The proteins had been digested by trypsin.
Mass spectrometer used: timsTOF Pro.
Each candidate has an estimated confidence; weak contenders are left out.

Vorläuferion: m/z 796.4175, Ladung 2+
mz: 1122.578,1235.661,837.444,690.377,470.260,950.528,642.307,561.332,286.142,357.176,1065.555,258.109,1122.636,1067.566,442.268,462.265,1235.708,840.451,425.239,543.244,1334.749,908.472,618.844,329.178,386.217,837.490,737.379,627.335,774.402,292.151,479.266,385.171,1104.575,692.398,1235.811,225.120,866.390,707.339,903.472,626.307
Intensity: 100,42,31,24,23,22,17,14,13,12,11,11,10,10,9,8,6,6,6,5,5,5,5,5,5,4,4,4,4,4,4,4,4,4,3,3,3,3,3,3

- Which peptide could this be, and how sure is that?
  #1 AGEVLGDLFEVSSIR: 99%

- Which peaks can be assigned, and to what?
  462.265  y4
561.332  y5
690.377  y6
837.444  y7
950.528  y8
1065.555  y9
1122.578  y10
1235.661  y11
258.109  b3
357.176  b4
470.260  b5
642.307  b7
1104.575  y10-18
737.379  b8-18
442.268  a5

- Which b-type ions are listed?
  b3, b4, b5 and b7.

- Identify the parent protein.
  Cytosol aminopeptidase domain-containing protein (GSONMT00011562001, A0A060Y6M1, Oncorhynchus mykiss), residues 443 to 457; it is shared, with other genes numbering 6.

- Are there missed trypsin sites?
  None present.

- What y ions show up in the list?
  y4, y5, y6, y7, y8, y9, y10 and y11.